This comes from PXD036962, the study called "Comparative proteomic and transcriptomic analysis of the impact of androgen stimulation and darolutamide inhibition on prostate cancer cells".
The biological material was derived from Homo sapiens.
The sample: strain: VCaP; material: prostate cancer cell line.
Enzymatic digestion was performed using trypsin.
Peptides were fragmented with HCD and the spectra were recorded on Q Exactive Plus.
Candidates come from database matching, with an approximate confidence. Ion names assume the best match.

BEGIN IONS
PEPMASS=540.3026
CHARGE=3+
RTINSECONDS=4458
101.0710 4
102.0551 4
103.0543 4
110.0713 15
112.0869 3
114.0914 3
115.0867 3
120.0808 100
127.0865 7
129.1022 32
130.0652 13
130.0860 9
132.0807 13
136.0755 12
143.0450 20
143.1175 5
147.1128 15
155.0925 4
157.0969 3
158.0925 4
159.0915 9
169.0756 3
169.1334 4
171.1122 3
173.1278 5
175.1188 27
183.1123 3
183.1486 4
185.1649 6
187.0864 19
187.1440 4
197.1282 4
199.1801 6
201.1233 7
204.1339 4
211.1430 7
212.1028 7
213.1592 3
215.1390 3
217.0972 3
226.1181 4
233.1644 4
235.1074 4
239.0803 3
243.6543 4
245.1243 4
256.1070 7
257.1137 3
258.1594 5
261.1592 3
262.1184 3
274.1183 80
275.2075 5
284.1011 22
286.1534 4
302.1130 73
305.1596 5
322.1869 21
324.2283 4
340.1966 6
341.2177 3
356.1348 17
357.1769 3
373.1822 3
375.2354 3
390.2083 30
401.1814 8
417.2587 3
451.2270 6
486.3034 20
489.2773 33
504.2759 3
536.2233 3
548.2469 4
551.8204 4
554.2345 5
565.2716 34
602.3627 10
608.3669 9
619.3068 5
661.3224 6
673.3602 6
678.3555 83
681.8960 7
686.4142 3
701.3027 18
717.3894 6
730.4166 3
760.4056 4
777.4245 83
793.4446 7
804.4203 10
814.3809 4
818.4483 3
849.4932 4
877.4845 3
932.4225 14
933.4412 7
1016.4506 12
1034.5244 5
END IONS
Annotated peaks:
147.1128  y1
275.2075  y2
486.3034  y4
243.6543  y4++
686.4142  y6
849.4932  y7
551.8204  y9++
608.3669  y10++
681.8960  y11++
257.1137  b2
673.3602  b5
1034.5244  b8
129.1022  y1-H2O
130.0860  y1-NH3
730.4166  y12-H2O++
114.0914  a1
112.0869  imm(R-NH3)
120.0808  imm(F)
136.0755  imm(Y)
Peptide call: [Formyl]-LDFLRPYTVPNKK (0.70)
Neutral mass: 1617.886 Da